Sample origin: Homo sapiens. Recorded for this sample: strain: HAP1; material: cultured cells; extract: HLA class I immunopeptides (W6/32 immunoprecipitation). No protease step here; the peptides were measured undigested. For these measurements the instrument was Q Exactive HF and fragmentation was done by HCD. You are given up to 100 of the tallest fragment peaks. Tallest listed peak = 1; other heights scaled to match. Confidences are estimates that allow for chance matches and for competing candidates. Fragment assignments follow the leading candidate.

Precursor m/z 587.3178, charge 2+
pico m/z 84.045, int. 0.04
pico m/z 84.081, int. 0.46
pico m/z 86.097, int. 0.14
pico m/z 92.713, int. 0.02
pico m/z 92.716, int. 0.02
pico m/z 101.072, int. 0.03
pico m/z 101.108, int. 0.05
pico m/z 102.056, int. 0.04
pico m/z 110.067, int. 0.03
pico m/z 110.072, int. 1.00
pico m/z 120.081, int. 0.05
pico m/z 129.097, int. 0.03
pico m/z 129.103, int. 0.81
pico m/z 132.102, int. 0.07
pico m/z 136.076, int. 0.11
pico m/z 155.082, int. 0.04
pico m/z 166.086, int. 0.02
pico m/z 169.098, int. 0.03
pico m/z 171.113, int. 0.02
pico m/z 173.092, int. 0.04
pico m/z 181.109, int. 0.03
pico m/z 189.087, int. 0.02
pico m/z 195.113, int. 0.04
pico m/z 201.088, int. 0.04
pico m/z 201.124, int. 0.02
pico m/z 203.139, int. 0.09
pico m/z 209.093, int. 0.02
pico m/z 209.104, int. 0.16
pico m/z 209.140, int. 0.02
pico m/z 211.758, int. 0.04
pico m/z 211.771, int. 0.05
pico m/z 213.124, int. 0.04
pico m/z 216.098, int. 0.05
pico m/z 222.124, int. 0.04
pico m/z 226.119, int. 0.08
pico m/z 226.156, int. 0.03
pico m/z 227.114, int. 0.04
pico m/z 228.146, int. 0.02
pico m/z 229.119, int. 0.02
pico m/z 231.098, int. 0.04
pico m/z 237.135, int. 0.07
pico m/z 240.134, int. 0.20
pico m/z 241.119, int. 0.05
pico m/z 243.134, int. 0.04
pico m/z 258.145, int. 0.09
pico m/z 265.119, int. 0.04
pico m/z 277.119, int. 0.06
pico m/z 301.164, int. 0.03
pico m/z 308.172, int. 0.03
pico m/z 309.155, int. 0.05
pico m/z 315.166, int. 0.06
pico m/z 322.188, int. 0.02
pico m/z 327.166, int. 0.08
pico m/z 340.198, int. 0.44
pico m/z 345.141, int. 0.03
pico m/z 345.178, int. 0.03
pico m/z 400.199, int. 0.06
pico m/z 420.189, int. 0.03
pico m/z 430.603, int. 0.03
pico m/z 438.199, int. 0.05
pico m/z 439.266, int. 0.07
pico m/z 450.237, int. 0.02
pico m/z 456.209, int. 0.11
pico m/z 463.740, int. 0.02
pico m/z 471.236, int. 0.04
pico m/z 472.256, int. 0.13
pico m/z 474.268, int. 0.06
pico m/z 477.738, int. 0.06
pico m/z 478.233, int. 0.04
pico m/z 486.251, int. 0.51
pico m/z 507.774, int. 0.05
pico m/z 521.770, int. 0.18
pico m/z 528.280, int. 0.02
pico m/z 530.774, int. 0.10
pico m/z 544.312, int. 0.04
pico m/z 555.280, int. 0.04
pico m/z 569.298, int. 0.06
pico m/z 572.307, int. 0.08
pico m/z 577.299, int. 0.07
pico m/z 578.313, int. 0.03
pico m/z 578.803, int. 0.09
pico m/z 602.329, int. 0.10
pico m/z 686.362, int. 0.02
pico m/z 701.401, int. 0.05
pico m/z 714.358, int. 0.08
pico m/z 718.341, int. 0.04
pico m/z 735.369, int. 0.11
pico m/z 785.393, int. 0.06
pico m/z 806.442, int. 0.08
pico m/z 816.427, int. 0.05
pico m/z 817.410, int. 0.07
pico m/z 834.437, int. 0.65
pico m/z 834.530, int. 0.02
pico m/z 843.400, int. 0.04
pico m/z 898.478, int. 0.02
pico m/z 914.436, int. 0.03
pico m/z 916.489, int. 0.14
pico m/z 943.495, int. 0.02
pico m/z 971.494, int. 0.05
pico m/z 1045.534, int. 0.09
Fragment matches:
- 84.05: immonium E-H2O
- 84.08: immonium K-NH3
- 86.10: immonium L/I
- 101.07: immonium Q
- 101.11: a1
- 102.06: immonium E
- 110.07: immonium H
- 132.10: y1
- 136.08: immonium Y
- 181.11: int(HA-CO)
- 203.14: y2
- 209.10: int(HA)
- 209.14: int(VH-CO)
- 216.10: int(SQ)
- 237.14: int(VH)
- 240.13: b2-H2O
- 241.12: b2-NH3
- 258.15: b2
- 308.17: int(VHA)
- 315.17: int(SQV)
- 322.19: y3-H2O
- 327.17: b3-H2O
- 340.20: y3
- 345.14: int(ESQ)
- 345.18: b3
- 400.20: int(YVH)
- 439.27: y4
- 450.24: y8-NH3^2
- 456.21: b4-NH3
- 471.24: int(YVHA)
- 477.74: b8-NH3^2
- 478.23: int(SQVY)
- 486.25: b8^2
- 521.77: b9^2
- 544.31: a5
- 555.28: b5-NH3
- 572.31: b5
- 578.31: prec-H2O^2
- 578.80: prec-NH3^2
- 602.33: y5
- 701.40: y6
- 718.34: b6-NH3
- 735.37: b6
- 806.44: a7
- 816.43: b7-H2O
- 817.41: b7-NH3
- 834.44: b7
- 898.48: y8-H2O
- 916.49: y8
- 943.50: a8
- 971.49: b8
- 1045.53: y9
Match: KESQVYVHAL [99%]
PTMs: none; Calculated mass: 1172.6190 Da; Cleavages seen: 9 of 9; Protein match: Antizyme inhibitor 1 (AZIN1, O14977); Location: 203-212; Species: Homo sapiens; Measured neutral mass: 1172.621 Da